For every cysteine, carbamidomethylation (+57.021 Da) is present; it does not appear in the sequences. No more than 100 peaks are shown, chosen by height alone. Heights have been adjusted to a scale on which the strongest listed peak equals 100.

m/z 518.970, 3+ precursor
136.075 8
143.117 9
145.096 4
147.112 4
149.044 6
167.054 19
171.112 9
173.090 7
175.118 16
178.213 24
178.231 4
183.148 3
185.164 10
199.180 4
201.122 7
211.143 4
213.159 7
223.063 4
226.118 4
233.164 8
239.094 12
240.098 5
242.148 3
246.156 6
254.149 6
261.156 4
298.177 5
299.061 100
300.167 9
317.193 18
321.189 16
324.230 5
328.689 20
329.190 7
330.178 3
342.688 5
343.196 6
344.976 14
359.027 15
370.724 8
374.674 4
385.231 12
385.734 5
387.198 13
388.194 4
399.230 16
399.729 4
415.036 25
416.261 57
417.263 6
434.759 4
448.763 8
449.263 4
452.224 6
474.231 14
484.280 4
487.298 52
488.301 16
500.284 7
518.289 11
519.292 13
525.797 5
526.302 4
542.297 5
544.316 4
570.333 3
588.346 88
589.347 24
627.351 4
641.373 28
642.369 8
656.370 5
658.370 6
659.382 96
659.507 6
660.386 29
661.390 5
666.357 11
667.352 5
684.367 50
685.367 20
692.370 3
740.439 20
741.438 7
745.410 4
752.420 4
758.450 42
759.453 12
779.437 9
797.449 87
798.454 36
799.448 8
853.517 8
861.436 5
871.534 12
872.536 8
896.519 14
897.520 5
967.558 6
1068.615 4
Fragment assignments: 175.118 y1 +R | 246.156 y2 +A | 317.193 y3 +A | 416.261 y4 +V | 487.298 y5 +A | 588.346 y6 +T | 659.382 y7 +A | 758.450 y8 +V | 871.534 y9 +L | 387.198 b3 +SGK[+114.0429] | 474.231 b4 +S | 684.367 b6 +PI | 342.688 b6++ | 797.449 b7 +L | 399.230 b7++ | 896.519 b8 +V | 448.763 b8++ | 967.558 b9 +A | 484.280 b9++ | 300.167 y3-NH3 | 641.373 y7-H2O | 321.189 y7-H2O++ | 740.439 y8-H2O | 370.724 y8-H2O++ | 853.517 y9-H2O | 666.357 b6-H2O | 779.437 b7-H2O | 525.797 b10-H2O++ | 656.370 a6 | 143.117 internal-VA-CO | 145.096 internal-AT-CO | 171.112 internal-VA | 173.090 internal-AT | 183.148 internal-PI-CO | 185.164 internal-LV-CO | 211.143 internal-PI | 213.159 internal-LV | 242.148 internal-AVA | 298.177 internal-SPI | 324.230 internal-PIL | 330.178 internal-K[+114.0429]S | 343.196 internal-VATA | 399.729 b7++ isotope | 417.263 y4 isotope | 449.263 b8++ isotope | 488.301 y5 isotope | 526.302 b10-H2O++ isotope | 589.347 y6 isotope | 660.386 y7 isotope | 661.390 y7 2nd isotope | 685.367 b6 isotope | 741.438 y8-H2O isotope | 759.453 y8 isotope | 798.454 b7 isotope | 872.536 y9 isotope | 897.520 b8 isotope
Top candidate: SGK[+114.0429]SPILVATAVAAR [near certain, 99%]
Monoisotopic mass: 1553.8889 Da
Backbone bonds with an ion: 11 of 14
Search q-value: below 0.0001
Precursor neutral mass: 1553.888 Da

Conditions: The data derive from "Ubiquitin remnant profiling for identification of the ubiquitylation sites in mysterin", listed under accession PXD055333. The material is from Homo sapiens. Conditions of this sample: strain: HEK293T; material: cells; genotype: mysterin RING finger mutant (H4014N) overexpression; extract: K-ε-GG ubiquitin remnant peptide enrichment. Cleavage enzyme: trypsin. Mass spectrometer: Orbitrap Fusion Lumos. Fragmentation method: HCD.